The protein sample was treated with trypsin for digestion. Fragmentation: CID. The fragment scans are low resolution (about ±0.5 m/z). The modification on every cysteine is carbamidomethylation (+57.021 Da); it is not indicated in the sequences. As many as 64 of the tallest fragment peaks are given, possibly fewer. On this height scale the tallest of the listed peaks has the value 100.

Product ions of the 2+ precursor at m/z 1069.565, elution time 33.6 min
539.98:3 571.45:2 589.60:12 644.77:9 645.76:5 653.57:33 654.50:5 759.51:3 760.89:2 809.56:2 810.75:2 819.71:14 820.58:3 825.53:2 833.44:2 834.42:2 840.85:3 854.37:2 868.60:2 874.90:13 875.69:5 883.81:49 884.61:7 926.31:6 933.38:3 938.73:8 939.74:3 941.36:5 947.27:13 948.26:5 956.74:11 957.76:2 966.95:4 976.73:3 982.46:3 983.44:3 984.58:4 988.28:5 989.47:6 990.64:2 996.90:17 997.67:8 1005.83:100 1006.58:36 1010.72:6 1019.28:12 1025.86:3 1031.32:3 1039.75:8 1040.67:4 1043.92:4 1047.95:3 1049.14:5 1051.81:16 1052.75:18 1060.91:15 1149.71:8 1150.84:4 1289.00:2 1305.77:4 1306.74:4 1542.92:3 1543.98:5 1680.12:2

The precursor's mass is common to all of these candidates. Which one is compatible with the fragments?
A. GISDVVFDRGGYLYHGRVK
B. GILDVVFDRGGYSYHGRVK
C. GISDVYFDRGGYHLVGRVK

A fits best. Count of matched b and y ions: 18 for A, 10 for B and 10 for C.

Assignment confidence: high, 99%
Annotation:
571.45  b6
653.57  y11(2+)
759.51  y6
833.44  b8
883.81  y15(2+)
947.27  b17(2+)
984.58  y17(2+)
989.47  b9
990.64  b9 iso1
996.90  b18(2+)
1149.71  y10
1150.84  y10 iso1
1305.77  y11
1306.74  y11 iso1
1542.92  b14